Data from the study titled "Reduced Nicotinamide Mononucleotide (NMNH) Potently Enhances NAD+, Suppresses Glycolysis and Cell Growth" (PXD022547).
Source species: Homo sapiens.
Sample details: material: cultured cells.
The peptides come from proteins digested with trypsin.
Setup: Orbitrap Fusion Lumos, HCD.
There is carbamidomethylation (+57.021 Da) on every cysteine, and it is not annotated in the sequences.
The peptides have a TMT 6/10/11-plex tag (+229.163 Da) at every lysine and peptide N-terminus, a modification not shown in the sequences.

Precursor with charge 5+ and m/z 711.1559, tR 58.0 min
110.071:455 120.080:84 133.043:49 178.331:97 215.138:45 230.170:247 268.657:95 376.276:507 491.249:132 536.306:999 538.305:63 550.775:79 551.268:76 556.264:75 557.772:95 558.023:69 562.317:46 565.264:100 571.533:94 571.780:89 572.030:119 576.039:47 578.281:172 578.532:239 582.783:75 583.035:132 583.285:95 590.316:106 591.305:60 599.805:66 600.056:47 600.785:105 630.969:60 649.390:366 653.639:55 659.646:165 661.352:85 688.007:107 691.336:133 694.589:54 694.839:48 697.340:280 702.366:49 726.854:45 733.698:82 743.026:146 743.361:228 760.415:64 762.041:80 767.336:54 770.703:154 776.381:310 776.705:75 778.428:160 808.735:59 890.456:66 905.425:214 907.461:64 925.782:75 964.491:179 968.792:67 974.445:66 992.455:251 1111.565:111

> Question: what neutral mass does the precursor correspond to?
The expression (m/z − 1.00728) × 5 evaluates to 3550.743 Da.

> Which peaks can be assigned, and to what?
* 376.276 = y1 +K
* 536.306 = y2 +C
* 268.657 = y2²⁺
* 649.390 = y3 +L
* 778.428 = y4 +E
* 491.249 = b2 +TC
* 590.316 = b3 +V
* 661.352 = b4 +A
* 776.381 = b5 +D
* 905.425 = b6 +E
* 992.455 = b7 +S
* 565.264 = b8²⁺ +H
* 600.785 = b9²⁺ +A
* 760.415 = y4-H2O
* 974.445 = b7-H2O
* 562.317 = a3
* 215.138 = TL internal
* 110.071 = Imm-H
* 120.080 = Imm-F
* 133.043 = Imm-C(cam)
* 230.170 = cleaved tag

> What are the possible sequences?
TCVADESHAGCEKSLHTLFGDELCK
P(correct): 99%

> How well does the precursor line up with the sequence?
The theoretical value, m/z 711.1565, yields a relative error of -0.9 ppm.

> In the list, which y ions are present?
y1, y2, y3 and y4.

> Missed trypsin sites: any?
1, C-terminal to K13.